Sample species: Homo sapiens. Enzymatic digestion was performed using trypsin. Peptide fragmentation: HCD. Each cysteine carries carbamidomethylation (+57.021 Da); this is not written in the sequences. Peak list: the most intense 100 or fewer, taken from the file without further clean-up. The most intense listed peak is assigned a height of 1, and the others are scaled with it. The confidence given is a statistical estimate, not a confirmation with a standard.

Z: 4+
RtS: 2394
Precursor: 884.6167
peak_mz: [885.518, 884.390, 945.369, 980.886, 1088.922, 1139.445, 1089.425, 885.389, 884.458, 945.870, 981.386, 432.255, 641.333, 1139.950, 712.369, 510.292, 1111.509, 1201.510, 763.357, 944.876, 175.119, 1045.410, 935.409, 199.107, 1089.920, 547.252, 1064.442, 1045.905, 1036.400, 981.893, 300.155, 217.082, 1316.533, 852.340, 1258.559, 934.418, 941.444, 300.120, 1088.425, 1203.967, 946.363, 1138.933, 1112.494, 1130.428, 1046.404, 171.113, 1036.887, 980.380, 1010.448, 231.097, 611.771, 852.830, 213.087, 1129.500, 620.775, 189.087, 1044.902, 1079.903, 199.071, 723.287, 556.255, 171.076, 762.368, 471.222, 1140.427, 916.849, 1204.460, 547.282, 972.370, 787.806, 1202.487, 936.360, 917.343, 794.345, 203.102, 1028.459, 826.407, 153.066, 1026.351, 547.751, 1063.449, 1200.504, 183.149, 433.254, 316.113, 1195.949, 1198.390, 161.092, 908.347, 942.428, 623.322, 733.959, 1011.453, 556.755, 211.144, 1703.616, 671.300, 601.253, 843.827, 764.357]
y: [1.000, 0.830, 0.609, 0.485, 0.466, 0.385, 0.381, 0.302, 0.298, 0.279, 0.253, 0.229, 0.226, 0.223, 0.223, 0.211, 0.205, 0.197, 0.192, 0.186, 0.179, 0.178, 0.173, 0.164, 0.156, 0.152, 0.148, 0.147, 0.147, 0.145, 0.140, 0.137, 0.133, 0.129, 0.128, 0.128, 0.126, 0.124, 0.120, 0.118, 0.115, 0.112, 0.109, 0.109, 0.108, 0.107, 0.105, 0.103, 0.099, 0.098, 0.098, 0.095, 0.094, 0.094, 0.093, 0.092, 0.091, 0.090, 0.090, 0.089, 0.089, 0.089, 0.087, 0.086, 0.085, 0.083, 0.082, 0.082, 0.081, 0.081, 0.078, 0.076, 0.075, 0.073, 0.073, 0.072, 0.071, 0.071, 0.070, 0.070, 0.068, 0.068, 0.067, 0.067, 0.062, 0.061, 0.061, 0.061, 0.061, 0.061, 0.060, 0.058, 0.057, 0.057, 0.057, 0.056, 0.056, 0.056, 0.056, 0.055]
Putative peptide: TPTPLMANDSTETSEAGEEEEDHEGDSEN(deam)KER [85%]; PTTPLMANDSTETSEAGEEEEDHEGDSEN(deam)KER [10%]
These differ by one swap of neighbours.
PTMs: deamidation on N29; Precursor mass error: +1.2 ppm; Backbone bonds with an ion: 26 of 31; Stretches of unproven order: T1-P2, P4-L5, G25-D26, S27-E28, K30-E31
Marked peaks for the first candidate: 175.12: y1 | 432.26: y3 | 547.28: y4 | 763.36: y6 | 935.41: y8 | 1064.44: y9 | 1201.51: y10 | 601.25: y10(2+) | 1316.53: y11 | 723.29: y12(2+) | 787.81: y13(2+) | 852.34: y14(2+) | 916.85: y15(2+) | 945.37: y16(2+) | 980.89: y17(2+) | 1045.41: y18(2+) | 1088.92: y19(2+) | 1139.45: y20(2+) | 1203.97: y21(2+) | 199.11: b2 | 300.16: b3 | 510.29: b5 | 641.33: b6 | 712.37: b7 | 826.41: b8 | 941.44: b9 | 1028.46: b10 | 1129.50: b11 | 1258.56: b12 | 843.83: y14-17(2+) | 908.35: y15-17(2+) | 936.36: y16-18(2+) | 972.37: y17-17(2+) | 1036.40: y18-18(2+) | 1036.89: y18-17(2+) | 1079.90: y19-18(2+) | 1130.43: y20-18(2+) | 623.32: b6-18 | 1010.45: b10-18 | 1111.51: b11-18 | 1112.49: b11-17 | 171.11: a2 | 161.09: ST-28 internal | 171.08: ST-18 internal | 183.15: PL-28 internal | 189.09: ST internal | 199.07: SE-18 internal | 203.10: TE-28 internal | 211.14: PL internal | 213.09: TE-18 internal | 217.08: SE internal | 231.10: TE internal | 316.11: GEE internal | 764.36: y6+i | 917.34: y15(2+)+i | 945.87: y16(2+)+i | 981.39: y17(2+)+i | 981.89: y17(2+)+2i | 1011.45: b10-18+i | 1045.91: y18(2+)+i | 1046.40: y18(2+)+2i | 1089.43: y19(2+)+i | 1089.92: y19(2+)+2i | 1139.95: y20(2+)+i | 1204.46: y21(2+)+i